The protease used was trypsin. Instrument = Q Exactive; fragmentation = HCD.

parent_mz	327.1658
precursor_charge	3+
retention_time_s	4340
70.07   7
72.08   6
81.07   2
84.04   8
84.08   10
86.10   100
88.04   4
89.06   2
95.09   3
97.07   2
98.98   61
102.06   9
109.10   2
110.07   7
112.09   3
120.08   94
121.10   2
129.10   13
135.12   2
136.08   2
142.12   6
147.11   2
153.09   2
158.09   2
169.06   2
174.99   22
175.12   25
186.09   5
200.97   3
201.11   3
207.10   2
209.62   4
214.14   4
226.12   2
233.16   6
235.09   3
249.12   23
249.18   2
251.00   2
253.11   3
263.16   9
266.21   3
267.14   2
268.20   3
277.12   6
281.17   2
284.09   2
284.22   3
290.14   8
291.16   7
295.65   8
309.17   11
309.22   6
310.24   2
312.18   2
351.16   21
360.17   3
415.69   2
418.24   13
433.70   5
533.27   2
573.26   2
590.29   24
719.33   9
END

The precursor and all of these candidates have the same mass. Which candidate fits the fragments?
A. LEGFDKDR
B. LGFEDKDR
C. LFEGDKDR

Option C. The matched b and y ions number 7 for A, 7 for B and 11 for C.

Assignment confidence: very strong
Fragment matches: 175.12 (y1), 290.14 (y2), 418.24 (y3), 209.62 (y3 2+), 533.27 (y4), 267.14 (y4 2+), 590.29 (y5), 295.65 (y5 2+), 719.33 (y6), 360.17 (y6 2+), 433.70 (y7 2+), 158.09 (y1-NH3), 201.11 (y3-NH3 2+), 573.26 (y5-NH3), 351.16 (y6-H2O 2+), 233.16 (a2), 249.12 (internal FE-CO), 277.12 (internal FE), 84.04 (E-H2O immonium), 84.08 (K-NH3 immonium), 86.10 (L/I immonium), 88.04 (D immonium), 102.06 (E immonium), 112.09 (R-NH3 immonium), 120.08 (F immonium)